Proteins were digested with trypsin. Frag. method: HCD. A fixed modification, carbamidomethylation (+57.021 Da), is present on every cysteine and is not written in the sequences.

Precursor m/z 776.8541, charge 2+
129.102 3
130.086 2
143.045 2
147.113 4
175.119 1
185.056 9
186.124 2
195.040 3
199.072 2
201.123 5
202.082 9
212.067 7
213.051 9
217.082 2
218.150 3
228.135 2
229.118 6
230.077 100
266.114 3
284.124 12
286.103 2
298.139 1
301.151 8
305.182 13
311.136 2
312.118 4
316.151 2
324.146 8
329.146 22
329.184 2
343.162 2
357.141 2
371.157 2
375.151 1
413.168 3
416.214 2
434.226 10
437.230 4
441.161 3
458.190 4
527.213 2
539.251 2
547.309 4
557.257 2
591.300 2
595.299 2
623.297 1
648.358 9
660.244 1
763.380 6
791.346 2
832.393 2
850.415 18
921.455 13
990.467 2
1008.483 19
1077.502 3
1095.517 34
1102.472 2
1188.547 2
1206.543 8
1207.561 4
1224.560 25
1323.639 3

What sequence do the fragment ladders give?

Neutral mass 1551.694 Da (precursor m/z 776.8541, 2+).

With water plus a proton (19.018) as the starting point, the y ladder from the C-terminus reads:
y1 147.113: +128.095 = K
y2 218.150: +71.037 = A
y3 305.182: +87.032 = S
y4 434.226: +129.044 = E
y5 547.309: +113.083 = L/I
y6 648.358: +101.049 = T
y7 763.380: +115.022 = D
y8 850.415: +87.035 = S
y9 921.455: +71.040 = A
y10 1008.483: +87.028 = S
y11 1095.517: +87.034 = S
y12 1224.560: +129.043 = E
y13 1323.639: +99.079 = V
From the last y ion to the whole peptide (MH+): 229.06 = a gap that fits D + N (order open)

Stepping through the b ions from the N-terminus, beginning from a proton (1.007):
b2 230.077: +229.070 = a gap that fits D + N (order open)
b3 329.146: +99.069 = V
b4 458.190: +129.044 = E

Reading, N- to C-terminus: [gap 229.070]VESSASDTLESAK (unresolved stretches are given as masses). L = Leu or Ile.

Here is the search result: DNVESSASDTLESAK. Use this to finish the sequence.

Gap 229.070 -> DN (229.070)
Calculated mass 1551.690 Da; observed 1551.694 Da.

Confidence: secure, 99%
Fragment ions:
147.113: y1
218.150: y2
305.182: y3
434.226: y4
547.309: y5
648.358: y6
763.380: y7
850.415: y8
921.455: y9
1008.483: y10
1095.517: y11
1224.560: y12
1323.639: y13
230.077: b2
329.146: b3
458.190: b4
129.102: y1-H2O
130.086: y1-NH3
201.123: y2-NH3
416.214: y4-H2O
990.467: y10-H2O
1077.502: y11-H2O
539.251: y11-H2O 2+
1206.543: y12-H2O
212.067: b2-H2O
213.051: b2-NH3
311.136: b3-H2O
312.118: b3-NH3
441.161: b4-NH3
527.213: b5-H2O
202.082: a2
301.151: a3
199.072: int ES-H2O
217.082: int ES
229.118: int VE
298.139: int VES-H2O
316.151: int VES
343.162: int NVE
375.151: int ESSA